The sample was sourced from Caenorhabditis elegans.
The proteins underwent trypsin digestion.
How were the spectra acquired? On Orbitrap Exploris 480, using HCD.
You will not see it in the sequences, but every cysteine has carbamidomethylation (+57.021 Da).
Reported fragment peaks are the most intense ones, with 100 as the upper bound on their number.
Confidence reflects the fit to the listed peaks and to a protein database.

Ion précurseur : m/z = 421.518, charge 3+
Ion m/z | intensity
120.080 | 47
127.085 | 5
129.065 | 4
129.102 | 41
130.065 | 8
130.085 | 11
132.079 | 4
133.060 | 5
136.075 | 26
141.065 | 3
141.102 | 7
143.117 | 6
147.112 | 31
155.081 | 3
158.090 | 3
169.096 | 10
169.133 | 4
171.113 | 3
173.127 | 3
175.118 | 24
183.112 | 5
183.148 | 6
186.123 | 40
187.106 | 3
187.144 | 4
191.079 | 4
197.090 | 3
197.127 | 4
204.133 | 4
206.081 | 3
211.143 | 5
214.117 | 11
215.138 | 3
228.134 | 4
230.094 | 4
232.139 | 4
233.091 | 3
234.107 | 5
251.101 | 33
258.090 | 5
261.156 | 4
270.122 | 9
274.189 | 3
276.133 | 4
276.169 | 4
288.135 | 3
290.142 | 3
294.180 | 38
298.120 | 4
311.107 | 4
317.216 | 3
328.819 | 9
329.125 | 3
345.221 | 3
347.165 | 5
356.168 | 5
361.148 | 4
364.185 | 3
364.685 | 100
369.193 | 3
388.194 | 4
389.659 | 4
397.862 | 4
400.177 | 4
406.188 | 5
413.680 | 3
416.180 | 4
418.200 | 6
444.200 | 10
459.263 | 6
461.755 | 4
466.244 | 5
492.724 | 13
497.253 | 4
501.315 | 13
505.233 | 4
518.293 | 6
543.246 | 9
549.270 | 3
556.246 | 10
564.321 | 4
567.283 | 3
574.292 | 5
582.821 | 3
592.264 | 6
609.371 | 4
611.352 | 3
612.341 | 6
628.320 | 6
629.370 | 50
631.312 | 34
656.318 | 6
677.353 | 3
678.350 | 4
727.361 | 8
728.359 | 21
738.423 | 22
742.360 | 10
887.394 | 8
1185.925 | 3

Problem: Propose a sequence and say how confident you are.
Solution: DYPCALHCAR, confident

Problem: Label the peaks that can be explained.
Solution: 136.075 immonium Y, 158.090 y1-NH3, 175.118 y1, 251.101 a2, 328.819 y8^3+, 364.185 y6^2+, 406.188 y3, 444.200 y7^2+, 492.724 y8^2+, 543.246 y4, 656.318 y5, 727.361 y6, 887.394 y7